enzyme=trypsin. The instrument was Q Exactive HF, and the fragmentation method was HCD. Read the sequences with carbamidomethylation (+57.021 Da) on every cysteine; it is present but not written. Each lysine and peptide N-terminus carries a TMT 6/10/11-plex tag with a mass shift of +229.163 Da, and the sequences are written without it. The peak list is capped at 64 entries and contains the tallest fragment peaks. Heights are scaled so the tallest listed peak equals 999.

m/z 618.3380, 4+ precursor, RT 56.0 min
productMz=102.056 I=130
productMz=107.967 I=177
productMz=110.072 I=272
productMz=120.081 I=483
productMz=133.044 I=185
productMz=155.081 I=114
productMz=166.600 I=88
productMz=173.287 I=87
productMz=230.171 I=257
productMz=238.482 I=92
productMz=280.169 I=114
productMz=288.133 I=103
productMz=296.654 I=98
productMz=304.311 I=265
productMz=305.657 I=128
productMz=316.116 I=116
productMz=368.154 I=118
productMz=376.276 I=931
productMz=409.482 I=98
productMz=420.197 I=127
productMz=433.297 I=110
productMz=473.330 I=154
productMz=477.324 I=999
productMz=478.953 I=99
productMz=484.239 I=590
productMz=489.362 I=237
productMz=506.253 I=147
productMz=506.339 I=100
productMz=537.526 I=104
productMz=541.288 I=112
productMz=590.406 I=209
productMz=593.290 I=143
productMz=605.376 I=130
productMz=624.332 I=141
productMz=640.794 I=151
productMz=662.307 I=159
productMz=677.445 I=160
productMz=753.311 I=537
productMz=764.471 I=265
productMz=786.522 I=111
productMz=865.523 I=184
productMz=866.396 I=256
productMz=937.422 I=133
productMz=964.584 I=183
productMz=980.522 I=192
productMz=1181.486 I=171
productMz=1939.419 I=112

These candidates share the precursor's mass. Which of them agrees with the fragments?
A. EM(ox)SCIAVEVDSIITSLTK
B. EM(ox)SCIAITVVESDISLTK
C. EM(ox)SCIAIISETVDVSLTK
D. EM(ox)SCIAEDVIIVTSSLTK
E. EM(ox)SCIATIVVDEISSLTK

It's D: EM(ox)SCIAEDVIIVTSSLTK.

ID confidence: almost certain
Peak assignments: {"imm. E": 102.056, "imm. C(cam)": 133.044, "cleaved tag": 230.171, "int AED": 316.116, "y1": 376.276, "y2": 477.324, "b2": 506.253, "y3": 590.406, "b3": 593.290, "y4": 677.445, "b4": 753.311, "y5": 764.471, "y6": 865.523, "b5": 866.396, "b6": 937.422, "y7": 964.584, "b8": 1181.486}